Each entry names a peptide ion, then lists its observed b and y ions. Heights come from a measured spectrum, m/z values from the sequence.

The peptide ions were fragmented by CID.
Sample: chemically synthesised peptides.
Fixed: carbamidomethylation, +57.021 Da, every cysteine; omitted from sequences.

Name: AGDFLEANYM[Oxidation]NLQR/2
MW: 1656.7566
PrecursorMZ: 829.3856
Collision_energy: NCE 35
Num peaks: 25
244.093 2 b3
303.178 15 y2
391.161 7 b4
416.262 12 y3
504.245 24 b5
513.245 3 y8 2+
530.305 31 y4
633.288 32 b6
634.309 9 y10 2+
677.340 38 y5
704.325 31 b7
707.843 7 y11 2+
765.356 5 y12 2+
793.867 6 y13 2+
818.368 8 b8
840.403 33 y6
954.446 74 y7
981.431 16 b9
1025.483 100 y8
1128.467 14 b10
1154.526 82 y9
1242.510 6 b11
1267.610 15 y10
1355.594 20 b12
1483.652 16 b13

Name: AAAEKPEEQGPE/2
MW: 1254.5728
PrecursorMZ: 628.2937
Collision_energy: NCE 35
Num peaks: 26
214.119 7 b3
245.113 39 y2
284.658 10 b6 2+
302.135 44 y3
343.161 42 b4
413.701 2 b8 2+
430.193 21 y4
457.217 2 y8 2+
471.256 30 b5
506.241 2 b10 2+
521.738 4 y9 2+
554.767 13 b11 2+
557.257 65 y10 2+
559.236 11 y5
568.309 4 b6
592.775 13 y11 2+
688.278 3 y6
697.352 19 b7
785.331 100 y7
826.394 35 b8
913.426 31 y8
954.453 67 b9
1011.474 58 b10
1042.469 9 y9
1108.527 2 b11
1113.506 10 y10

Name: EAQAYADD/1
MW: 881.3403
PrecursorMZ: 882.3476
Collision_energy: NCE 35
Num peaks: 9
329.146 8 b3
400.183 23 b4
483.172 19 y4
554.209 13 y5
563.246 57 b5
634.283 87 b6
682.268 47 y6
749.310 100 b7
753.305 4 y7

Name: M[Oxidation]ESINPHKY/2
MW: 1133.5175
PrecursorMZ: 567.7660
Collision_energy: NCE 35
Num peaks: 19
182.081 2 y1
277.085 20 b2
310.176 30 y2
364.117 12 b3
386.211 2 y6 2+
413.182 2 b7 2+
429.727 7 y7 2+
447.235 13 y3
477.201 100 b4
494.248 2 y8 2+
544.288 55 y4
591.244 17 b5
658.331 20 y5
688.297 1 b6
771.415 12 y6
825.356 34 b7
858.447 34 y7
953.451 4 b8
987.489 4 y8

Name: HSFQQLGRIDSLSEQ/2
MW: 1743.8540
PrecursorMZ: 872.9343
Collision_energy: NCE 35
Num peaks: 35
363.151 3 y3
372.167 1 b3
399.698 2 b7 2+
476.235 1 y4
477.749 1 b8 2+
500.225 2 b4
534.291 1 b9 2+
563.267 4 y5
591.804 8 b10 2+
628.284 5 b5
635.320 6 b11 2+
678.294 9 y6
687.355 3 y12 2+
691.862 21 b12 2+
735.378 13 b13 2+
741.368 9 b6
760.889 1 y13 2+
791.378 64 y7
798.389 10 b7
799.900 100 b14 2+
804.405 2 y14 2+
947.479 3 y8
954.490 6 b8
1004.501 11 y9
1067.574 9 b9
1117.585 8 y10
1182.601 29 b10
1245.643 6 y11
1269.633 3 b11
1373.702 6 y12
1382.718 9 b12
1469.750 3 b13
1520.770 10 y13
1598.792 7 b14
1607.802 5 y14

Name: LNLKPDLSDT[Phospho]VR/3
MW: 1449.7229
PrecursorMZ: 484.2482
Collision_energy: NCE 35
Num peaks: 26
175.119 4 y1
228.134 22 b2
274.187 12 y2
285.618 2 y4 2+
329.134 19 y5 2+
341.218 11 b3
385.676 8 y6 2+
397.742 9 b7 2+
441.258 8 b8 2+
443.189 2 y7 2+
455.201 14 y3
469.313 9 b4
491.716 4 y8 2+
498.772 4 b9 2+
555.763 25 y9 2+
566.366 1 b5
570.228 20 y4
612.305 100 y10 2+
638.813 3 b11 2+
657.260 25 y5
669.327 32 y11 2+
681.393 7 b6
770.344 2 y6
794.477 8 b7
881.509 1 b8
982.424 6 y8

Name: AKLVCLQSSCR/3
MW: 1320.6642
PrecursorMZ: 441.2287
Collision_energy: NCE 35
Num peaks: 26
157.115 2 b3 2+
175.119 5 y1
200.139 17 b2
211.594 3 y3 2+
255.110 10 y4 2+
286.665 7 b5 2+
313.223 17 b3
319.140 14 y5 2+
335.150 8 y2
343.207 19 b6 2+
375.682 17 y6 2+
407.236 97 b7 2+
412.292 63 b4
422.182 53 y3
450.752 12 b8 2+
455.697 81 y7 2+
494.268 5 b9 2+
505.231 20 y8 2+
509.214 100 y4
561.773 20 y9 2+
572.323 24 b5
574.284 8 b10 2+
625.821 2 y10 2+
637.272 15 y5
685.407 22 b6
813.465 5 b7

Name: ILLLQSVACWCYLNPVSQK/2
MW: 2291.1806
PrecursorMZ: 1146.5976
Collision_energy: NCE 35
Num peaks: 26
362.203 6 y3
558.325 24 y5
581.402 3 b5
672.367 26 y6
767.503 5 b7
785.452 9 y7
812.884 2 y13 2+
838.540 5 b8
920.429 3 y15 2+
948.515 15 y8
976.971 5 y16 2+
998.570 100 b9
1033.514 3 y17 2+
1108.546 26 y9
1184.650 5 b10
1294.625 23 y10
1344.680 5 b11
1454.656 33 y11
1507.744 6 b12
1525.693 52 y12
1620.828 15 b13
1624.761 8 y13
1711.793 14 y14
1734.871 18 b14
1839.852 5 y15
1930.992 8 b16

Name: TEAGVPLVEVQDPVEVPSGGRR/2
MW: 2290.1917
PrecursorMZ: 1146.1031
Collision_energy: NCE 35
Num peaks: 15
629.348 1 y6
668.361 3 b7
698.371 2 y13 2+
728.416 6 y7
762.892 1 y14 2+
767.430 3 b8
896.472 4 b9
917.495 4 y17 2+
967.029 2 y18 2+
995.541 5 b10
1031.058 22 y20 2+
1053.580 100 y10
1238.626 20 b12
1395.734 3 y13
1563.790 2 b15